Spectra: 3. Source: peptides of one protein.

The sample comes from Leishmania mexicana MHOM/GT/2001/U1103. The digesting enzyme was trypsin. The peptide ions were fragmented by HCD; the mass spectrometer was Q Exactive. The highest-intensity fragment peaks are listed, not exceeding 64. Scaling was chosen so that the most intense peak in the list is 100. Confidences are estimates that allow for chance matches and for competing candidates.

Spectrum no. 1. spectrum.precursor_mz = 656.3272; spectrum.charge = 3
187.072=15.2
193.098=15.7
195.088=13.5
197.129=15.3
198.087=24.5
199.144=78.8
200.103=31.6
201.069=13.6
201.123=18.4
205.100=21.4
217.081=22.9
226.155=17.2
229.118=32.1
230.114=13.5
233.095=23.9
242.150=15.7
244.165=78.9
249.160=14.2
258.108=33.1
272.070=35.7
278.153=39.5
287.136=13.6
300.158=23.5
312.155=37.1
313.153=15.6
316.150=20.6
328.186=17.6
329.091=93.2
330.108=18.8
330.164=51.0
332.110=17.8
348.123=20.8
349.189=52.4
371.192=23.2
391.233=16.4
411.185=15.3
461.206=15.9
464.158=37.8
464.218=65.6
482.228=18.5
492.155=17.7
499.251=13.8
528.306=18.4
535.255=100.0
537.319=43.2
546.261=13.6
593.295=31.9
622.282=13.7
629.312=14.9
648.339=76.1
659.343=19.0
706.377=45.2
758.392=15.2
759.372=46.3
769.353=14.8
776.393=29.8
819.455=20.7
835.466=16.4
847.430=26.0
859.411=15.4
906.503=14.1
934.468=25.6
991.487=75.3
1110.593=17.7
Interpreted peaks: 278.15 [y2 +MK] | 349.19 [y3 +A] | 464.22 [y4 +D] | 535.26 [y5 +A] | 648.34 [y6 +L] | 776.39 [y7 +Q] | 847.43 [y8 +A] | 934.47 [y9 +S] | 991.49 [y10 +G] | 199.14 [b2 +VV] | 528.31 [b5 +LDT] | 659.34 [b6 +M] | 758.39 [y7-H2O] | 759.37 [y7-NH3] | 859.41 [b8-H2O] | 258.11 [int ADA] | 287.14 [int SAQ] | 300.16 [int LAD] | 312.16 [int LDT-H2O] | 328.19 [int VLD] | 330.16 [int LDT] | 348.12 [int DTM] | 371.19 [int LADA] | 461.21 [int LDTM]
Call: VVLDTMMSVGSAQLADAMK (secure, 99%)

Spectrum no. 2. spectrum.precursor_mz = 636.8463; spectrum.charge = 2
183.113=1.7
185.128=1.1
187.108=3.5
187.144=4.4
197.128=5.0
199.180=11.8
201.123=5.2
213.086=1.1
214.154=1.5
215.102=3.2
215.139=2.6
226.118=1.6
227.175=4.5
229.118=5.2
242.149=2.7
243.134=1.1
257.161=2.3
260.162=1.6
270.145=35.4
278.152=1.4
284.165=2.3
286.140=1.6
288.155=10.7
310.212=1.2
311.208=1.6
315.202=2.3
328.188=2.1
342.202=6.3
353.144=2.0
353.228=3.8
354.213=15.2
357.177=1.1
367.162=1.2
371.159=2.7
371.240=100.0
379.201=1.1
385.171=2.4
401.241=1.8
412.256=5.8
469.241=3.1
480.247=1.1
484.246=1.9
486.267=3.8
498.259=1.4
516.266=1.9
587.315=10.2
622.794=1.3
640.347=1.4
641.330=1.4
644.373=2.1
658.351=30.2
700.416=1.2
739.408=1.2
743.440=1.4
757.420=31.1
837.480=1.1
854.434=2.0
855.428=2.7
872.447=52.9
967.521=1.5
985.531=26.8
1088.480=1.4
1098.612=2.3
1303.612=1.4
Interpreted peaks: 371.24 [y3 +PVR] | 486.27 [y4 +D] | 587.32 [y5 +T] | 658.35 [y6 +A] | 757.42 [y7 +V] | 872.45 [y8 +D] | 985.53 [y9 +I] | 1098.61 [y10 +I] | 288.16 [b3 +SSI] | 401.24 [b4 +I] | 516.27 [b5 +D] | 257.16 [y2-NH3] | 353.23 [y3-H2O] | 354.21 [y3-NH3] | 469.24 [y4-NH3] | 640.35 [y6-H2O] | 641.33 [y6-NH3] | 739.41 [y7-H2O] | 854.43 [y8-H2O] | 855.43 [y8-NH3] | 967.52 [y9-H2O] | 270.15 [b3-H2O] | 498.26 [b5-H2O] | 260.16 [a3] | 183.11 [int SI-H2O] | 187.11 [int DV-CO] | 197.13 [int PV] | 199.18 [int II-CO] | 201.12 [int SI] | 213.09 [int DP] | 215.10 [int DV] | 227.18 [int II] | 229.12 [int ID] | 286.14 [int DVA] | 328.19 [int IDV] | 342.20 [int IID] | 385.17 [int ATDP]
Call: SSIIDVATDPVR (secure, 99%)

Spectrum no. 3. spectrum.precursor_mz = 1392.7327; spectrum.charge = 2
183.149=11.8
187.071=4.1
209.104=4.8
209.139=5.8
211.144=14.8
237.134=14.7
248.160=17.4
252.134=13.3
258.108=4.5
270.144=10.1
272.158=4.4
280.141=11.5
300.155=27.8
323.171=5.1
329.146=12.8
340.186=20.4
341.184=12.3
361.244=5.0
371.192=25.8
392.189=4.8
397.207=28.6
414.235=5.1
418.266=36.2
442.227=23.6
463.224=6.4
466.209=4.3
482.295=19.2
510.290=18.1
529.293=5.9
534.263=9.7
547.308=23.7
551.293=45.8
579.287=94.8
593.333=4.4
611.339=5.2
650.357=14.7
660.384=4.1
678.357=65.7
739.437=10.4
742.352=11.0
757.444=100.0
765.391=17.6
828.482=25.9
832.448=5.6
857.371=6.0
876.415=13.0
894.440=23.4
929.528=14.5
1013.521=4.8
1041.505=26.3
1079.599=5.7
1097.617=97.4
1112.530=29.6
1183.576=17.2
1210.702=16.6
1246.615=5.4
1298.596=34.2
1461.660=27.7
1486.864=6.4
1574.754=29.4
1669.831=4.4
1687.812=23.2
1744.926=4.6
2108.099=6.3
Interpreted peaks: 248.16 [y2 +TK] | 361.24 [y3 +L] | 418.27 [y4 +G] | 547.31 [y5 +E] | 757.44 [y7 +PL] | 828.48 [y8 +A] | 929.53 [y9 +T] | 1097.62 [y11 +PA] | 1210.70 [y12 +L] | 1486.86 [y14 +YL] | 187.07 [b2 +DA] | 300.16 [b3 +I] | 371.19 [b4 +A] | 442.23 [b5 +A] | 579.29 [b6 +H] | 678.36 [b7 +V] | 765.39 [b8 +S] | 894.44 [b9 +E] | 1041.51 [b10 +F] | 1112.53 [b11 +A] | 1183.58 [b12 +A] | 1298.60 [b13 +D] | 1461.66 [b14 +Y] | 1574.75 [b15 +L] | 529.29 [y5-H2O] | 739.44 [y7-H2O] | 1079.60 [y11-H2O] | 876.42 [b9-H2O] | 1669.83 [b16-H2O] | 272.16 [a3] | 414.24 [a5] | 551.29 [a6] | 650.36 [a7] | 183.15 [int LP-CO] | 209.10 [int AH] | 209.14 [int HV-CO] | 211.14 [int LP] | 237.13 [int HV] | 252.13 [int PAT-H2O] | 258.11 [int AAD] | 270.14 [int PAT] | 280.14 [int AAH] | 340.19 [int PLE] | 341.18 [int PATA] | 397.21 [int PLEG] | 510.29 [int PLEGL] | 611.34 [int PLEGLT]
Call: DAIAAHVSEFAADYLLPATAPLEGLTK (secure, 99%)

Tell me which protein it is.
Pumilio/PUF RNA binding protein 7 (LMXM_31_1750, E9B2V1).

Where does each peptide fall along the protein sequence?
DAIAAHVSEFAADYLLPATAPLEGLTK (246-272), SSIIDVATDPVR (423-434), VVLDTMMSVGSAQLADAMK (686-704).

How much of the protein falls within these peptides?
The coverage comes to 58 of 779 residues, or 7%.